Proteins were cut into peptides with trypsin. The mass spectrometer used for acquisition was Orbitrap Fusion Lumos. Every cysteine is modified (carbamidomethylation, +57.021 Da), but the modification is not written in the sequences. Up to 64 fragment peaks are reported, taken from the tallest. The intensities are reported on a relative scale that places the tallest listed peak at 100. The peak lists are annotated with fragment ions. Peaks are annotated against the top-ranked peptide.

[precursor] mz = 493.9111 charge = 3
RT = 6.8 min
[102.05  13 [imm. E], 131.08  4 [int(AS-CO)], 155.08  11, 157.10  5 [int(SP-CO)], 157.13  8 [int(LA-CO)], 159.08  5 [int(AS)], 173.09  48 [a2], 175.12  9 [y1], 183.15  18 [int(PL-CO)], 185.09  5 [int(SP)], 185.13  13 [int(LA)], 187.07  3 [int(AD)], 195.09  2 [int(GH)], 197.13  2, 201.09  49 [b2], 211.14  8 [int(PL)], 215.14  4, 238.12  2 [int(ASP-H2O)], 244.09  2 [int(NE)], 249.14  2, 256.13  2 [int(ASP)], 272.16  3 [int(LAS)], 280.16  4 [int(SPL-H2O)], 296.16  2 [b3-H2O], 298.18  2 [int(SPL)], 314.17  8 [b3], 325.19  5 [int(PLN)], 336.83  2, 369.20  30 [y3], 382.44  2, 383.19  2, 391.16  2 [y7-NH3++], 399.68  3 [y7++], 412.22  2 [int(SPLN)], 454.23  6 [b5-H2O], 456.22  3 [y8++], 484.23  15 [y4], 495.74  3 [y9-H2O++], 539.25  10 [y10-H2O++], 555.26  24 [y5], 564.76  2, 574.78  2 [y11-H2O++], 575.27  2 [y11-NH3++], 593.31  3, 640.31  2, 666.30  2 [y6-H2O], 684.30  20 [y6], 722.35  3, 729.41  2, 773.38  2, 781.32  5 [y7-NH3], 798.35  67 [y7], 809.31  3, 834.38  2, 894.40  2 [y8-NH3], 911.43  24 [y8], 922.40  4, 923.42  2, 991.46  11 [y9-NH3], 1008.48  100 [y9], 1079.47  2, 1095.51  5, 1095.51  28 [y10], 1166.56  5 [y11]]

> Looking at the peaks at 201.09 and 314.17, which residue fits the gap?
The step is 113.08; leucine or isoleucine (L/I) has residue mass 113.08 and matches it.

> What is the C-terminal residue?
Arginine (R).

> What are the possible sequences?
1. AELASPLNEADGHR (99%)

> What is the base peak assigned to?
The signal at m/z 1008.48 corresponds to y9, namely the last 9 residues (PLNEADGHR), charge 1+.

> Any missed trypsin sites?
Count: 0.